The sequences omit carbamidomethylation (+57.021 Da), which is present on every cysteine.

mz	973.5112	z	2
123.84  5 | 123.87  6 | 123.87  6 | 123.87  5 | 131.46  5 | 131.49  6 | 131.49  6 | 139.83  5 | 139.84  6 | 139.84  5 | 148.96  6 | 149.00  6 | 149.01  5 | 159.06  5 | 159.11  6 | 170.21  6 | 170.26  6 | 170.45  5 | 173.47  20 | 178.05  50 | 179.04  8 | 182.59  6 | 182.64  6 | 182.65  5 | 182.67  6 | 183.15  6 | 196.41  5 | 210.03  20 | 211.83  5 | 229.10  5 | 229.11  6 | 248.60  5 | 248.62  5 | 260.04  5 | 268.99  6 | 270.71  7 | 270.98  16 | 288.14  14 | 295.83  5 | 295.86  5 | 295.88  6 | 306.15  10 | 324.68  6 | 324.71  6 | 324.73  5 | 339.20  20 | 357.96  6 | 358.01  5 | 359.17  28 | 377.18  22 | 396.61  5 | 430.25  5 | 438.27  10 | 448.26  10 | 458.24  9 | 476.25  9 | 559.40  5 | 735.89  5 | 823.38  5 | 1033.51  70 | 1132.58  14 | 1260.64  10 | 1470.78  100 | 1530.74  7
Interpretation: GFTAVPIQVPIGNESNFR
Probability correct: 0.90
Elemental formula: C88H136N24O26; Theoretical neutral mass: 1945.0058 Da; Share of listed intensity explained: 48%; Cleavages seen: 7 of 17; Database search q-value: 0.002; Taxon: Kuenenia stuttgartiensis; Neutral mass: 1945.008 Da; Specificity: one end was not made by the enzyme
Assigned peaks:
1470.78: y13
1033.51: y9
359.17: b4-H2O
377.18: b4
339.20: PIQ internal
1132.58: y10
288.14: b3-H2O
438.27: VPIQ internal
306.15: b3
1260.64: y11
448.26: a5
476.25: b5
458.24: b5-H2O
823.38: y7
735.89: y13^2

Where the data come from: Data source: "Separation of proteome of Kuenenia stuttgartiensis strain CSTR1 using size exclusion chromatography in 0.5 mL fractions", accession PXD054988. This one is from Candidatus Kuenenia stuttgartensis. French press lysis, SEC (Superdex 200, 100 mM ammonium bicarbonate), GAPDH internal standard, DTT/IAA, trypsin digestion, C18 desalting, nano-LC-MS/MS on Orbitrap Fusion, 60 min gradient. Conditions of this sample: run type: fraction series; strain: CSTR1; material: cell extract; extract: size exclusion fraction F17 (0.5 mL); fraction: F17. The sample was digested using trypsin. The spectra come from Orbitrap Fusion, and fragmentation was by HCD.